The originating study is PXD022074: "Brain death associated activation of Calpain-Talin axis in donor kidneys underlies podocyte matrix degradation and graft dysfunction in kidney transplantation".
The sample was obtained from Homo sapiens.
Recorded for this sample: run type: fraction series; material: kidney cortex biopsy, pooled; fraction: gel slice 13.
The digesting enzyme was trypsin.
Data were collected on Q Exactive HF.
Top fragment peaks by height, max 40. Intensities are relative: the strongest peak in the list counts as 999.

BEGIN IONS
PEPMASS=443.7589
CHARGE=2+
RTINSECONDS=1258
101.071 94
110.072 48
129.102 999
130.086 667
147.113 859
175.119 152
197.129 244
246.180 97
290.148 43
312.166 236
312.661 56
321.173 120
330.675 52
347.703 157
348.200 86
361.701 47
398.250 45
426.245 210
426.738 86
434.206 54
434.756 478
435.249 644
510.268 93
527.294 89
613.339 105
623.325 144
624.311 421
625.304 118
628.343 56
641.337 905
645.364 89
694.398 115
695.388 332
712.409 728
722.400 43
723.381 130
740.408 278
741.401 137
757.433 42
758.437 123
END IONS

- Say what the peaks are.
  147.113 y(1), 246.180 y(2), 645.364 y(5), 398.250 b(3), 527.294 b(4), 641.337 b(5), 321.173 b(5)++, 740.408 b(6), 129.102 y(1)-H2O, 130.086 y(1)-NH3, 628.343 y(5)-NH3, 510.268 b(4)-NH3, 623.325 b(5)-H2O, 624.311 b(5)-NH3, 312.166 b(5)-H2O++, 312.661 b(5)-NH3++, 722.400 b(6)-H2O, 723.381 b(6)-NH3, 361.701 b(6)-H2O++, 101.071 a(1), 613.339 a(5), 712.409 a(6), 434.756 precursor-H2O++, 435.249 precursor-NH3++

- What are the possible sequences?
  QLRENVK - near certain, 99%

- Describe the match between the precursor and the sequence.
  Calc. m/z 443.7589, error 0.0 ppm.

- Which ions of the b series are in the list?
  b3, b4, b5 and b6.

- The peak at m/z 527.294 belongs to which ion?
  What appears at m/z 527.294 is b(4), namely the first 4 residues (QLRE), charge 1+.

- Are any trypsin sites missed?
  1 missed: after R3.